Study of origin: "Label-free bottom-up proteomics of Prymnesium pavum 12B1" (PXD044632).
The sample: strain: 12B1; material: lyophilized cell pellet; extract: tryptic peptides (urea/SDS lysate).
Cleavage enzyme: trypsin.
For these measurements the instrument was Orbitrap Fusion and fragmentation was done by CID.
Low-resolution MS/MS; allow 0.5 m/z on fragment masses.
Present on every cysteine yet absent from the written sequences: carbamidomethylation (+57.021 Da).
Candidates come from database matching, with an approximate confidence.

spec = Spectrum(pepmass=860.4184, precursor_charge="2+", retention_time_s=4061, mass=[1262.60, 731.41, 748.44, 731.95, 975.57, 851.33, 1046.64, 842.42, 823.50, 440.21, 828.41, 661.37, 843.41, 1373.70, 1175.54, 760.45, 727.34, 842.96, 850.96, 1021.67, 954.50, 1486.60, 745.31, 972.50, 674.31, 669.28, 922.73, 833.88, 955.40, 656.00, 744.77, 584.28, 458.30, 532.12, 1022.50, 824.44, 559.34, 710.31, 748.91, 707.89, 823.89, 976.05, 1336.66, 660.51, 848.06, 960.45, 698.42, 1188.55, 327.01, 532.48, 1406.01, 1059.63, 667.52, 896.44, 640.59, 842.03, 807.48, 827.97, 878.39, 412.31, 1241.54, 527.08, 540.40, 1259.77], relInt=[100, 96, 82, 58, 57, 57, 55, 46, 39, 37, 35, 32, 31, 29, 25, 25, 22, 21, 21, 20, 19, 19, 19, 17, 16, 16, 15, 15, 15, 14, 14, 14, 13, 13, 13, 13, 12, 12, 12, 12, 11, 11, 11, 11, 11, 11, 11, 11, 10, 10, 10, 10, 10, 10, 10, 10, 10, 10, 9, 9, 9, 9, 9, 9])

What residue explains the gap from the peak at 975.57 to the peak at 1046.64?
The observed gap, 71.07, agrees with the residue mass of alanine (A), 71.04.

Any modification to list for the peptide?
No modification to report.

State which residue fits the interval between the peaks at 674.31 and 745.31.
gap=71.00; residue=alanine (A); residue mass=71.04

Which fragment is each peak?
mz,ion
440.21,b4-H2O
458.30,b4
661.37,y6
674.31,b6
727.34,b7-H2O
731.41,y7-NH3
745.31,b7
748.44,y7
851.33,prec-H2O++
954.50,b9-H2O
972.50,b9
975.57,y9
1046.64,y10
1059.63,b10
1175.54,y11
1188.55,b11
1241.54,b12-H2O
1262.60,y12
1373.70,b13
1486.60,b14

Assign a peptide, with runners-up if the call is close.
ETNLSEANLSEANLSK
Match confidence: almost certain, 99%
Other contenders: none

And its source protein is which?
Pentapeptide repeat-containing protein (AB1Y20_017195, A0AB34I795), residues 626 to 641.

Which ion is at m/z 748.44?
m/z 748.44 is assigned as y7, that is, the last 7 residues (SEANLSK), charge 1+.

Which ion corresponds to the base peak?
The identity of the m/z 1262.60 peak is y12: the last 12 residues (SEANLSEANLSK), charge 1+.